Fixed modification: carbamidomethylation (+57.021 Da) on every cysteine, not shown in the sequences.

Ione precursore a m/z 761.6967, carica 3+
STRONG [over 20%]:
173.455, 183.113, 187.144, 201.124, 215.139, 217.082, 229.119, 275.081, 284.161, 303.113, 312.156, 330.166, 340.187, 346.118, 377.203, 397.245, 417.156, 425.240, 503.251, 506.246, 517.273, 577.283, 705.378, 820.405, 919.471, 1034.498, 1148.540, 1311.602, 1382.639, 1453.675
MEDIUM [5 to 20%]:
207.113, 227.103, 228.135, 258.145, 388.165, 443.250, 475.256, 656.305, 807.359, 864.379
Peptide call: IDTIINCAAYNDVDKAETEK
Confidence: 0.99
Modifications: only the fixed ones
Calculated monoisotopic mass: 2282.0736 Da
Precursor mass error: -2.4 ppm
Measured neutral mass: 2282.068 Da
Order not shown by the fragments: I1-D2, T18-K20
Peak labels: 187.144: int TI-CO, 201.124: a2, 215.139: int TI, 217.082: int DT, 228.135: int IN, 229.119: b2, 258.145: y2-H2O, 275.081: int NC, 303.113: int CAA, 312.156: b3-H2O, 330.166: b3, 346.118: int NCA, 377.203: y3, 388.165: int INC, 417.156: int NCAA, 425.240: b4-H2O, 443.250: b4, 506.246: y4, 577.283: y5, 656.305: y11++, 705.378: y6, 807.359: y14++, 820.405: y7, 864.379: y15++, 919.471: y8, 1034.498: y9, 1148.540: y10, 1311.602: y11, 1382.639: y12, 1453.675: y13

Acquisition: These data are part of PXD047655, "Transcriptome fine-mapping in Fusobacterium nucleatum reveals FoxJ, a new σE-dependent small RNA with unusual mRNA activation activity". Taxonomy: Fusobacterium nucleatum subsp. nucleatum ATCC 23726. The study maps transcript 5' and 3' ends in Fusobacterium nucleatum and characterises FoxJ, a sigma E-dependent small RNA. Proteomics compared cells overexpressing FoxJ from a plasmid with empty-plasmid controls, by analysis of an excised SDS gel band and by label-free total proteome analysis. Sample conditions: strain: ATCC 23726; material: cells; genome: NZ_CP028109.1. Digestion enzyme: trypsin. Measured on Orbitrap Fusion (HCD).